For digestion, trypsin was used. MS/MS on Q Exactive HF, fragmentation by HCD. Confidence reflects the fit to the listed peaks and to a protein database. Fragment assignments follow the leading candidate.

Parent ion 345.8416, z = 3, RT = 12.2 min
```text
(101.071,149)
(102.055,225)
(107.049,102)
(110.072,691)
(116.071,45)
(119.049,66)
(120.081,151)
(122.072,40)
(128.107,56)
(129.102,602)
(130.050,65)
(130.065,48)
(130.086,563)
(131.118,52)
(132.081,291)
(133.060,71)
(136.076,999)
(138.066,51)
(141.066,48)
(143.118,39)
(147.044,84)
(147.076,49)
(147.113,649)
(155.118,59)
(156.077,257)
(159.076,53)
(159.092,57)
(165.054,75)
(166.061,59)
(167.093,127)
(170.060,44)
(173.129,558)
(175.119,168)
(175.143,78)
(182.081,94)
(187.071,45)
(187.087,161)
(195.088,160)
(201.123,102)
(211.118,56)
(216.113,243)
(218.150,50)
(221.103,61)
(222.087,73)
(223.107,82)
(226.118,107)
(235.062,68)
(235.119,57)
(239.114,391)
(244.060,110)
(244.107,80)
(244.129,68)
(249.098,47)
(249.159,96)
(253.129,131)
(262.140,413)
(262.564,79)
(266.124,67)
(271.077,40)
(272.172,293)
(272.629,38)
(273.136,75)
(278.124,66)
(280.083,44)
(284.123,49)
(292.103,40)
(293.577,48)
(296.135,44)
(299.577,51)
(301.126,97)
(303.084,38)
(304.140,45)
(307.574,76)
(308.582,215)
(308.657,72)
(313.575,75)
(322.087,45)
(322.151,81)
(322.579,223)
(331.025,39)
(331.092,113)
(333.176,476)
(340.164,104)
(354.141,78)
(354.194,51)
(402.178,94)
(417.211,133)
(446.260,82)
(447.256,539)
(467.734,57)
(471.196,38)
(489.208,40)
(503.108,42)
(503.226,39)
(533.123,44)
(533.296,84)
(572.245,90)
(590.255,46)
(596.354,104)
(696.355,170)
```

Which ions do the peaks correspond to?
147.113	y1+ +K
262.140	y2+ +D
333.176	y3+ +A
167.093	y3++
446.260	y4+ +I
533.296	y5+ +S
696.355	y6+ +Y
417.211	y7++ +H
467.734	y8++ +T
340.164	b3+ +TTH
503.226	b4+ +Y
590.255	b5+ +S
129.102	y1-H2O+
130.086	y1-NH3+
244.129	y2-H2O+
322.151	b3-H2O+
572.245	b5-H2O+
402.178	int THY
489.208	int THYS
110.072	imm H
136.076	imm Y

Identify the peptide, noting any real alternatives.
TTHYSIADK (near certain)

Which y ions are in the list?
y1, y2, y3, y4, y5, y6, y7 and y8.

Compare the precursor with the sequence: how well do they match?
The theoretical value, m/z 345.8417, yields a relative error of -0.3 ppm.

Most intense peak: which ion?
The peak at m/z 136.076 is the ion imm Y, which here means the immonium ion of tyrosine.